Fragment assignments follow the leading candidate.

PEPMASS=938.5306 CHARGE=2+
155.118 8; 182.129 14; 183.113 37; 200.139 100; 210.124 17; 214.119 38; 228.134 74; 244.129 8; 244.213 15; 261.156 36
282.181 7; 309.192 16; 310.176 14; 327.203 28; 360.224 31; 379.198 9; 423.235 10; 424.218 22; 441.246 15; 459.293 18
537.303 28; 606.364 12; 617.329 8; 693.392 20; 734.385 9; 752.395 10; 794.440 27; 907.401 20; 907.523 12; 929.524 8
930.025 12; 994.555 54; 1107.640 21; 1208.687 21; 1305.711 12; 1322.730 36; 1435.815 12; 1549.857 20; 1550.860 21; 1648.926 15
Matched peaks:
261.156,y2+ +NK
360.224,y3+ +V
459.293,y4+ +V
606.364,y5+ +F
693.392,y6+ +S
794.440,y7+ +T
907.523,y8+ +L
994.555,y9+ +S
1107.640,y10+ +I
1208.687,y11+ +T
1322.730,y12+ +N
1435.815,y13+ +L
1549.857,y14+ +N
1648.926,y15+ +V
228.134,b2+ +QV
327.203,b3+ +V
441.246,b4+ +N
244.129,y2-NH3+
1305.711,y12-NH3+
210.124,b2-H2O+
309.192,b3-H2O+
310.176,b3-NH3+
423.235,b4-H2O+
424.218,b4-NH3+
537.303,b5-NH3+
752.395,b7-NH3+
200.139,a2+
929.524,prec-H2O++
930.025,prec-NH3++
214.119,internal VN
1550.860,y14+ iso1
Potential peptides: {"QVVNLNTISLTSFVVNK": 0.99}
Elemental formula: C84H142N22O26
Precursor error: +0.0 ppm
Share of listed intensity explained: 86%
Bond coverage: 14 of 16
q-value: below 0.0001
Neutral mass: 1875.047 Da
Order not fixed by the main ion series: Q1-V2, N16-K17

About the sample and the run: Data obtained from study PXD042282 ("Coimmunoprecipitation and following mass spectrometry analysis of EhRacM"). Organism: Entamoeba histolytica HM-1:IMSS. Experimental condition: strain: HM-1:IMSS; material: trophozoites; genotype: empty vector (pEhEx-HA mock); treatment: DSP crosslinking; medium: BIS medium; extract: anti-HA co-immunoprecipitation eluate. Protein cleavage by trypsin. The measurements were made on Orbitrap Fusion Lumos.